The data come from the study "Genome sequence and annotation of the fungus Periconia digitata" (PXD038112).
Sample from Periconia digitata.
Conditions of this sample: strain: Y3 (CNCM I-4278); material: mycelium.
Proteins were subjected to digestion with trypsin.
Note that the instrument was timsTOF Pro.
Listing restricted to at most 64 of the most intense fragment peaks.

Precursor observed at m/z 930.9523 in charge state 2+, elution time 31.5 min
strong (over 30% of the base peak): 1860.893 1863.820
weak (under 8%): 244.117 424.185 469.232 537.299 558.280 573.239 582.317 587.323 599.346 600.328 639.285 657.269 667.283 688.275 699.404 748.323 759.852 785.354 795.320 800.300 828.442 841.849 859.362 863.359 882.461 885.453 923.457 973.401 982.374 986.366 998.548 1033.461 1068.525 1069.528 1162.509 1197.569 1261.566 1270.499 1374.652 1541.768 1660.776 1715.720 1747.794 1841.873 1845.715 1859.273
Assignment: ISAAGSLVEGLDEEDEVK
Estimated probability: 0.99
Mods: none
Chemical formula: C78H129N19O33
Theoretical neutral mass: 1859.9000 Da
Mass error: -5.4 ppm
Matched intensity: 62%
Source protein: Roadblock/LAMTOR2 domain-containing protein (PDIGIT_LOCUS1338, A0A9W4XH38)
Protein positions: 88-105
Organism: Periconia digitata
Specificity: one end was not made by the enzyme
Ion assignments:
| m/z | ion |
|---|---|
| 1860.893 | prec |
| 1033.461 | y9 |
| 1261.566 | y11 |
| 1162.509 | y10 |
| 828.442 | b9 |
| 1660.776 | y16 |
| 600.328 | b7 |
| 469.232 | b6-H2O |
| 699.404 | b8 |
| 863.359 | y7 |
| 748.323 | y6 |
| 582.317 | b7-H2O |
| 998.548 | b11 |
| 885.453 | b10 |
| 1747.794 | y17 |
| 1374.652 | y12 |
| 573.239 | y10-NH3^2 |
| 759.852 | y14^2 |